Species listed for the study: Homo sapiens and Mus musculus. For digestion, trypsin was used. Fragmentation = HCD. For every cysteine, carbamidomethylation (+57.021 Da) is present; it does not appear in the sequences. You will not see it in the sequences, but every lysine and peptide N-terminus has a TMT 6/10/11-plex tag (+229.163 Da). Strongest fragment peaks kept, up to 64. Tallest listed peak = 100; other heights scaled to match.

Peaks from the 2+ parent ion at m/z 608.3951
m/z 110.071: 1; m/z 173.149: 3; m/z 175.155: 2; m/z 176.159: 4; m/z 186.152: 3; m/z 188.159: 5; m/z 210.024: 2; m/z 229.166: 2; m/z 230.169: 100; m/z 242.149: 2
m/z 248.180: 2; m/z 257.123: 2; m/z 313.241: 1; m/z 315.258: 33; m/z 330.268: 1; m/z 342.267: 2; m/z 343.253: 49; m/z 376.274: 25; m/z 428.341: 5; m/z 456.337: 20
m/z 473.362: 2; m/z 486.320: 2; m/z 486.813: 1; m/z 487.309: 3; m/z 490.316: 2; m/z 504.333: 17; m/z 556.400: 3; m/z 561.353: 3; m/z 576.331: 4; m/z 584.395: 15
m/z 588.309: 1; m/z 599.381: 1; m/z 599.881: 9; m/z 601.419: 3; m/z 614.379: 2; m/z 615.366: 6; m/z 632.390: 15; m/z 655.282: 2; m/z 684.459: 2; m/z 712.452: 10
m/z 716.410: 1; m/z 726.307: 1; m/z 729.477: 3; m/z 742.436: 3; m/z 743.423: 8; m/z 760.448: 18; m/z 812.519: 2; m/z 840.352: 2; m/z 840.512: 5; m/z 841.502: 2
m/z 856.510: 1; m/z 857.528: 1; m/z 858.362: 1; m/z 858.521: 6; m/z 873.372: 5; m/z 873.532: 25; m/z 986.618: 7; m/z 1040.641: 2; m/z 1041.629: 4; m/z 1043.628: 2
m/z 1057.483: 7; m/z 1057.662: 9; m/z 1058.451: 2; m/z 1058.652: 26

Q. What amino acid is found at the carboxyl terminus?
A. Lysine, K.

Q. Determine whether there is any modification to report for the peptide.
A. No.

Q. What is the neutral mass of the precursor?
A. That works out to 1214.776 Da: (m/z − 1.00728) × 2.

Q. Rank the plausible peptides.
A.
1. LLQAGGAK (confidence 0.99)

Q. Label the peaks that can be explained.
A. y1 at 376.274; y3 at 504.333; y4 at 561.353; y5 at 632.390; y6 at 760.448; y7 at 873.532; b1 at 343.253; b2 at 456.337; b3 at 584.395; b5 at 712.452; b7 at 840.512; y3-H2O at 486.320; y3-NH3 at 487.309; y5-NH3 at 615.366; y6-NH3 at 743.423; y7-NH3 at 856.510; a1 at 315.258; a2 at 428.341; a3 at 556.400; a5 at 684.459; a7 at 812.519; prec-H2O++ at 599.381; prec-NH3++ at 599.881; internal LQ at 242.149; internal QAG at 257.123; cleaved tag at 230.169